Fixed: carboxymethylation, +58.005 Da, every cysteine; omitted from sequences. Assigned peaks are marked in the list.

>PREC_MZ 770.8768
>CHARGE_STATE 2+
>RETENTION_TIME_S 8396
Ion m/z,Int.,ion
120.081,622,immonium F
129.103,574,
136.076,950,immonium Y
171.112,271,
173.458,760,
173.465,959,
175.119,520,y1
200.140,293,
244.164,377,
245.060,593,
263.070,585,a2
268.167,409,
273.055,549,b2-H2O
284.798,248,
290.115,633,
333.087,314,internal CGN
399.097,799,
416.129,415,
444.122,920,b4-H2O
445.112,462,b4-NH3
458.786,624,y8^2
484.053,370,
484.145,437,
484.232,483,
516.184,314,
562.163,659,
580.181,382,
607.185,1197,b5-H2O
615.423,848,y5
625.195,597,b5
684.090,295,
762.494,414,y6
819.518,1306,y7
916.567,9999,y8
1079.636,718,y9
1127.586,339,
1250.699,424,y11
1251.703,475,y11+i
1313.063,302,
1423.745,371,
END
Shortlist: {"ECGNYPGFLTILR": "99%"}
Modified residues: only the fixed ones | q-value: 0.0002 | Source protein: THO complex subunit 2 (THOC2, Q8NI27) | Position in protein: 1063-1075 | Measured neutral mass: 1539.739 Da | Residues whose order the peaks leave open: E1-C2, G3-N4, L9-L12

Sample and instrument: Species sampled: Homo sapiens. Experimental condition: material: immortalized podocytes, streptavidin pulldown; treatment: BioID bait Rac1; genotype: wild type. The sample was digested using trypsin. Instrument for these spectra: Orbitrap Fusion.